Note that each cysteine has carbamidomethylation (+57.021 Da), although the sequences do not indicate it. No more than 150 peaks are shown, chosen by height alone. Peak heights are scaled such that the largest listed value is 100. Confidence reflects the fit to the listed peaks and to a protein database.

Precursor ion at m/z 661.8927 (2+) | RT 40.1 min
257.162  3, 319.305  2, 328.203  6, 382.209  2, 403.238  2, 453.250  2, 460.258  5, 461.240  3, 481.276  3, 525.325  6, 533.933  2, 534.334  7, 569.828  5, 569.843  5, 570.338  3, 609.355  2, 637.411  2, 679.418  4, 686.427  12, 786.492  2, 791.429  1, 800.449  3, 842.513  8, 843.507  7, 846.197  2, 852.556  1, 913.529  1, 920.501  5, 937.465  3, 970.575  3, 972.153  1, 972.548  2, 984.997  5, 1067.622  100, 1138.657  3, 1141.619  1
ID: LAAPGAGVLIGVER, firm
Formula: C59H103N17O17; Theoretical neutral mass: 1321.7718 Da; Intensity explained: 64%; Backbone bonds with an ion: 8 of 13; Species: Caulobacter vibrioides; Residues whose order the peaks leave open: L1-A2, G7-V8, V12-R14
Peak labels:
382.209 PGAGV internal
403.238 y3+
460.258 y4+
481.276 b6+
569.828 y12++
686.427 y6+
842.513 y8+
913.529 y9+
970.575 y10+
1067.622 y11+
1138.657 y12+

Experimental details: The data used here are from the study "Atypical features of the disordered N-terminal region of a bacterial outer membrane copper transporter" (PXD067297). The sample is from Caulobacter vibrioides NA1000. Enzyme used for proteolysis: trypsin. The instrument was timsTOF Pro.